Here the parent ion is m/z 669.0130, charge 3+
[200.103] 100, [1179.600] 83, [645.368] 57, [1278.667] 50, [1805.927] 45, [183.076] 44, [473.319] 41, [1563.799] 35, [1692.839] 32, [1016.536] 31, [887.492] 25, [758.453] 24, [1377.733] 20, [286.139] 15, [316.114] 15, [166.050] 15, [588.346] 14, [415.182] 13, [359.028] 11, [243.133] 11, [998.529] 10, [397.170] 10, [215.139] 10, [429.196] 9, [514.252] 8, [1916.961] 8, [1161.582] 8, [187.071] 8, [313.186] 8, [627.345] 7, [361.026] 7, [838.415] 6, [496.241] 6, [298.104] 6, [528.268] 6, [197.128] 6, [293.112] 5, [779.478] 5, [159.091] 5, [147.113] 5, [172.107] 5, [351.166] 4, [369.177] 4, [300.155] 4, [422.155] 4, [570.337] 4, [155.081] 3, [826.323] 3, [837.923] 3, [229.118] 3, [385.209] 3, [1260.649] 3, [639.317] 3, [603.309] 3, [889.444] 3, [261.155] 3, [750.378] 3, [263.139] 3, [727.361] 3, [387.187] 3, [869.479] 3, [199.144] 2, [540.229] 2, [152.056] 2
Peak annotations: 147.113 [y1 +K], 473.319 [y4 +GRL], 588.346 [y5 +N[+0.9840]], 645.368 [y6 +G], 758.453 [y7 +L], 887.492 [y8 +E], 1016.536 [y9 +E], 1179.600 [y10 +Y], 1278.667 [y11 +V], 1377.733 [y12 +V], 1563.799 [y14 +GE], 1692.839 [y15 +E], 1805.927 [y16 +I], 200.103 [b2 +AQ], 313.186 [b3 +I], 727.361 [b7], 869.479 [y8-18], 998.529 [y9-18], 1161.582 [y10-18], 1260.649 [y11-18], 837.923 [y15-18(2+)], 838.415 [y15-17(2+)], 1916.961 [y17-17], 183.076 [b2-17], 172.107 [a2], 187.071 [int EG], 199.144 [int VV], 215.139 [int IE-28], 229.118 [int EV], 243.133 [int IE], 263.139 [int VY], 286.139 [int GEV], 293.112 [int YE], 298.104 [int EGE-18], 300.155 [int IEG], 316.114 [int EGE], 385.209 [int GEVV], 415.182 [int EGEV], 422.155 [int YEE], 429.196 [int IEGE]
Peptide: AQIEGEVVYEELGN[+0.9840]GRLK [almost certain, 99%]
Explained intensity: 86%
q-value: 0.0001
Organism: Caenorhabditis elegans
Order taken from the database: A1-Q2, G5-E6, G15-L17

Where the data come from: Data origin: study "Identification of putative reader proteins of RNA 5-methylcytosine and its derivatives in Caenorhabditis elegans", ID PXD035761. The analysed material came from Caenorhabditis elegans. Recorded for this sample: material: whole worm lysate, RNA bait pulldown; time: gravid adult; medium: NGM plates with E. coli HB101. Digestion protease: trypsin. Note that the instrument was Q Exactive. Where isotope peaks gave a fragment's charge, it was converted to its singly charged m/z.